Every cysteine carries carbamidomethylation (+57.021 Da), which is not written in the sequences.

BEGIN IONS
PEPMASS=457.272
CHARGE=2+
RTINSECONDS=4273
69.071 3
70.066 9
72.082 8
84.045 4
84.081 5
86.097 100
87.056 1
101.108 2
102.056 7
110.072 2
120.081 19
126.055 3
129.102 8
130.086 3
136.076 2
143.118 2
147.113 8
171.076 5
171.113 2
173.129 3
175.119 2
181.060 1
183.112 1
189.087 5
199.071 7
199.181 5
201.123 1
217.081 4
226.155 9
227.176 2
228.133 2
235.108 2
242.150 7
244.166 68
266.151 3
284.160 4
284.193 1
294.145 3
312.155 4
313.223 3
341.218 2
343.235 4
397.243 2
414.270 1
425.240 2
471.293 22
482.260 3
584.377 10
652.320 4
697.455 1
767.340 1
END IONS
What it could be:
1. ESIIGAVPK (almost certain)
Modified residues: none; Chemical formula: C41H72N10O13; Monoisotopic mass: 912.5280 Da; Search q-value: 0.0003; Observed mass: 912.529 Da
Assigned peaks:
imm L/I 86.097
y2 244.166
y5 471.293
y6 584.377
imm P 70.066
y2-18 226.155
y1 147.113
y1-18 129.102
imm V 72.082
a1 102.056
b2-18 199.071
internal IGA 242.150
a2 189.087
imm K-17 84.081
internal II-28 199.181
b3-18 312.155
b2 217.081
y3 343.235
imm E-18 84.045
internal SI-28 173.129
b5-18 482.260
y1-17 130.086
internal GAV 228.133
internal IGAV 341.218
internal IG 171.113
y4-17 397.243
internal IG-28 143.118
b4-18 425.240
imm K 101.108
internal II 227.176
y4 414.270
y7 697.455
internal SI 201.123
internal SI-18 183.112

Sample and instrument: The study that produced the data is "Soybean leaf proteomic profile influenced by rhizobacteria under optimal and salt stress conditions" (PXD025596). This one is from Glycine max. Conditions of this sample: material: leaf; setting: growth chamber, vermiculite; time: 28 days after planting. Digestion of the proteins employed trypsin. MS/MS acquired on Q Exactive HF.